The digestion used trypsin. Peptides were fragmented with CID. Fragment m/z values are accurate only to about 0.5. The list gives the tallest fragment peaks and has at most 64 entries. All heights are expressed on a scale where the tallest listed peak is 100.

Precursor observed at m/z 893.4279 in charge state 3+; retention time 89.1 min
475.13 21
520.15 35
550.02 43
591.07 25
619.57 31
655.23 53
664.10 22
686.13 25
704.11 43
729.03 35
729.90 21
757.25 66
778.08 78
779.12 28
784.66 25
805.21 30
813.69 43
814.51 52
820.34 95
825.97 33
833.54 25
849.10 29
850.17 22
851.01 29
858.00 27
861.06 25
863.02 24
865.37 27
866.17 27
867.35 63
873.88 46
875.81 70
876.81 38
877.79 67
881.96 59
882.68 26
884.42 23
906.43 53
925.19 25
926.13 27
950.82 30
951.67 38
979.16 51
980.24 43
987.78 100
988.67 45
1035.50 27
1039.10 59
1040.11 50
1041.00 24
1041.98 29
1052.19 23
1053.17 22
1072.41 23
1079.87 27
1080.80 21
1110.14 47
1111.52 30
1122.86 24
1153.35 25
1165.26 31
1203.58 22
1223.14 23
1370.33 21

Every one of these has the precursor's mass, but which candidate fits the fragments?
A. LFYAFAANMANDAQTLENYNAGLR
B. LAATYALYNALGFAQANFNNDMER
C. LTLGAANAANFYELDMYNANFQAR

B, i.e. LAATYALYNALGFAQANFNNDMER. The matched b and y ions number 1 for A, 22 for B and 2 for C.

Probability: 99%
Fragment ions:
987.78,y_17^2+
820.34,b_16^2+
778.08,y_6
877.79,b_17^2+
757.25,y_13^2+
867.35,b_8
1039.10,y_8
655.23,y_11^2+
906.43,y_16^2+
1110.14,y_9
704.11,b_7
813.69,y_14^2+
550.02,y_4
520.15,b_5
729.03,y_12^2+
619.57,y_10^2+
1165.26,b_11
950.82,b_18^2+
849.10,y_15^2+ or b_8-H2O
779.12,y_6 isotope
1079.87,y_19^2+
591.07,b_6
784.66,b_15^2+
925.19,y_7
686.13,b_7-H2O
1122.86,b_21^2+
1052.19,b_10
664.10,y_5